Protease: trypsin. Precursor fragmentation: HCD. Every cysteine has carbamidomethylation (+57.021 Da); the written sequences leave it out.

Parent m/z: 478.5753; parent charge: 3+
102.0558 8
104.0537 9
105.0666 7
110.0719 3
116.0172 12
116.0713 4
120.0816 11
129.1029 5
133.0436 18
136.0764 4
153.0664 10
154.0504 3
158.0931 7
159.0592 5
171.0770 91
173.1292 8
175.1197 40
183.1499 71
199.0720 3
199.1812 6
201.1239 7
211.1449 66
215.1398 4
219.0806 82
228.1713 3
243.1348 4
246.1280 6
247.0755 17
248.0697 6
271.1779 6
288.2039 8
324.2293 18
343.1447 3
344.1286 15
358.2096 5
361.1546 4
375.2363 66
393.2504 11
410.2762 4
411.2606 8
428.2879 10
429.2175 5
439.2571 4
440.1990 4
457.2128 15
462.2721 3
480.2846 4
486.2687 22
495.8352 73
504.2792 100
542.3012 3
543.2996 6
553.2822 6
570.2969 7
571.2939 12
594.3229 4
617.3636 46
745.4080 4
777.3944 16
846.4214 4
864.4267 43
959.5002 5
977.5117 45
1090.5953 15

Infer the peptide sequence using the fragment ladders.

In neutral form, the 3+ precursor at m/z 478.5753 has a mass of 1432.704 Da.

Beginning at water plus a proton (19.018), read the y ions from the C-terminus:
y1 175.1197: +156.1019 = R
y2 288.2039: +113.0842 = L/I
y3 375.2363: +87.0324 = S
y4 504.2792: +129.0429 = E
y5 617.3636: +113.0844 = L/I
y6 777.3944: +160.0308 = C(+57.02)
y7 864.4267: +87.0323 = S
y8 977.5117: +113.0850 = L/I
y9 1090.5953: +113.0836 = L/I
Subtract the last y ion from the whole peptide (MH+): 343.12 = residues left unassigned

b-ion ladder, read starting at the N-terminus, from a single proton (1.007):
b2 247.0755: +246.0682 = a gap that fits D + M (order open)
b3 344.1286: +97.0531 = P
b4 457.2128: +113.0842 = L/I
b5 570.2969: +113.0841 = L/I

The steps fix [gap 246.0682]PLLSCLESLR, where a mass stands for residues that they leave open. L = Leu or Ile.

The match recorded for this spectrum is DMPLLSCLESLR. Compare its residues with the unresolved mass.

DM weighs 246.067, for the gap of 246.0682.
Its calculated mass is 1432.705 Da, and the precursor gives 1432.704.

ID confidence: 0.99
Peak annotations:
102.0558 imm. E
104.0537 imm. M
133.0436 imm. C(cam)
158.0931 y1-17
173.1292 internal-LS-28
175.1197 y1
183.1499 internal-PL-28
201.1239 internal-LS
211.1449 internal-PL
215.1398 internal-LE-28
219.0806 a2
243.1348 internal-LE
247.0755 b2
248.0697 internal-SC
271.1779 y2-17
288.2039 y2
324.2293 internal-PLL
343.1447 internal-LSC-18
344.1286 b3
358.2096 y3-17
361.1546 internal-LSC
375.2363 y3
411.2606 internal-PLLS
429.2175 a4
457.2128 b4
486.2687 y4-18
504.2792 y4
542.3012 a5
570.2969 b5
571.2939 internal-PLLSC
594.3229 y10(2+)
617.3636 y5
777.3944 y6
846.4214 y7-18
864.4267 y7
959.5002 y8-18
977.5117 y8
1090.5953 y9